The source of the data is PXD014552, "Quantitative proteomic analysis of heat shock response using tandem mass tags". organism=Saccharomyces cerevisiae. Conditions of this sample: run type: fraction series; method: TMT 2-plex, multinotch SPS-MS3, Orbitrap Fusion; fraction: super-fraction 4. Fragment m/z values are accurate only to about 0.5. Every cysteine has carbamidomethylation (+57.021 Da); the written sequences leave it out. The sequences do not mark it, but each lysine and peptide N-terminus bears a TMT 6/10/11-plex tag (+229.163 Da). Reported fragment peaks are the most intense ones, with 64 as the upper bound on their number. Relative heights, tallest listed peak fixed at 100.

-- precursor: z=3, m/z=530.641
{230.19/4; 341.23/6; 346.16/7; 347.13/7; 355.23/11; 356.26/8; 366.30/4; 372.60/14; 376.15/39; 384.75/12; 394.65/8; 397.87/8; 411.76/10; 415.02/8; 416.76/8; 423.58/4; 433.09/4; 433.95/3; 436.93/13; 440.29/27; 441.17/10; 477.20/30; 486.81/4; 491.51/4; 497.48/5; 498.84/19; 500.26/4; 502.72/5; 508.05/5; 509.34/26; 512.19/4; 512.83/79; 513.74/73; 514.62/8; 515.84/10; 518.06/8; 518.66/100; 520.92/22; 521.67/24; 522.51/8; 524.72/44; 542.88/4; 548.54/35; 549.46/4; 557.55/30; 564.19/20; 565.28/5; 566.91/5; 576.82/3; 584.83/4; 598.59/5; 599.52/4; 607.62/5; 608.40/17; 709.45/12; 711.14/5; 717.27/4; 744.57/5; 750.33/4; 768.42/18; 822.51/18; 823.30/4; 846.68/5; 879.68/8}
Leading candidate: HAASLLGM(+15.99)STK [confident]
Formula: C63[13C]8H122N16[15N]2O20S | Theoretical neutral mass: 1588.9013 Da | Bond coverage: 7 of 10 | From protein: Vacuolar protein sorting-associated protein 17 (VPS17, P32913) | Position in protein: 541-551 | Protein's organism: Saccharomyces cerevisiae | Neutral mass: 1588.901 Da | Residues whose order the peaks leave open: H1-A2, S4-L5, M8-S9
Marked peaks: 524.72 is p-H2O+++; 376.15 is y1; 548.54 is b9-H2O++; 477.20 is y2; 557.55 is b9++; 440.29 is b7++; 509.34 is b3; 822.51 is b6; 768.42 is y5; 709.45 is b5; 384.75 is y5++; 355.23 is b5++; 411.76 is b6++; 576.82 is y9++